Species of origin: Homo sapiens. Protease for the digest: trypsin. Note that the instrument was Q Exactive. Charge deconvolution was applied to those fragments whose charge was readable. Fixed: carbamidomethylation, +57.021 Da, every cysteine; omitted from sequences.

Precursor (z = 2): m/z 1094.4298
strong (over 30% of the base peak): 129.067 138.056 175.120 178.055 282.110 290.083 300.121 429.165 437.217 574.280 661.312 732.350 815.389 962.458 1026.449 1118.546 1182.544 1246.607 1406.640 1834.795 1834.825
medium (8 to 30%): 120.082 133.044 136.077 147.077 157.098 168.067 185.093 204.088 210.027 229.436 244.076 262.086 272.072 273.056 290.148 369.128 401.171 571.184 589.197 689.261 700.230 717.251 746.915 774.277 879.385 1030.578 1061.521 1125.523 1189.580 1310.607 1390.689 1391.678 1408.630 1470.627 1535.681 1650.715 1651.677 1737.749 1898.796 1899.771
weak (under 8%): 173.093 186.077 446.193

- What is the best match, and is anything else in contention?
  ECPSDECGAGVFM[Oxidation]ASHFDR - 99%

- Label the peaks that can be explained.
  175.120 y1, 290.148 y2, 437.217 y3, 574.280 y4, 661.312 y5, 732.350 y6, 879.385 y7, 1026.449 y8, 1125.523 y9, 1182.544 y10, 1310.607 y12, 1470.627 y13, 1898.796 y17, 290.083 b2, 589.197 b5, 815.389 y7-CH4SO, 962.458 y8-CH4SO, 1061.521 y9-CH4SO, 1118.546 y10-CH4SO, 1189.580 y11-CH4SO, 1246.607 y12-CH4SO, 1406.640 y13-CH4SO, 1535.681 y14-CH4SO, 1650.715 y15-CH4SO, 1737.749 y16-CH4SO, 1834.795 y17-CH4SO, 272.072 b2-H2O, 369.128 b3-H2O, 571.184 b5-H2O, 700.230 b6-H2O, 262.086 a2, 282.110 PSD-H2O internal, 300.121 PSD internal, 429.165 PSDE internal, 120.082 imm F, 133.044 imm C(cam)